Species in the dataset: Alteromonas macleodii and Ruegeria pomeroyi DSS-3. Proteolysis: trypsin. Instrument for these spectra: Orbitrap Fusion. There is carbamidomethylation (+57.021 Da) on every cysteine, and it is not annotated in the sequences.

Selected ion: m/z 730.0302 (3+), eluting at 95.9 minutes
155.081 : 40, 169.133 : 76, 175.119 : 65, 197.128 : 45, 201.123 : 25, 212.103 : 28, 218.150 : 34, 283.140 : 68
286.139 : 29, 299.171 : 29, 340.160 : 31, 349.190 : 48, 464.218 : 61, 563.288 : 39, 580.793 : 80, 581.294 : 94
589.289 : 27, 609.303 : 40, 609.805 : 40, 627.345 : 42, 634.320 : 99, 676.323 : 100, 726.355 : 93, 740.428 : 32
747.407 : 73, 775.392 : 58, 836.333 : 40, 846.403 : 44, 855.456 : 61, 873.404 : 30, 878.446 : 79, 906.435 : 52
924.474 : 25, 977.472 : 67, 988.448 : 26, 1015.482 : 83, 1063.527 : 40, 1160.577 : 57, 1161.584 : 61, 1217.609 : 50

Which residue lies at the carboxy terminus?
R (arginine).

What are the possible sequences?
RVEELIDCPVAMVSTSPER
Match probability: 99%

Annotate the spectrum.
{"y1 +R": 175.119, "y5": 589.289, "y6 +S": 676.323, "y7 +V": 775.392, "y8 +M": 906.435, "y9 +A": 977.472, "b5": 627.345, "b6 +I": 740.428, "b7 +D": 855.456, "b8 +C": 1015.482, "internal TSP": 286.139}
Probably mixed in: GALGPGQMIAVDMAK/2 at m/z 729.87, with y2 218.150, b4 299.171, y3 349.190, y4 464.218, y5 563.288, y6 634.320, y7 747.407, y8 878.446, y10 1063.527, y11 1160.577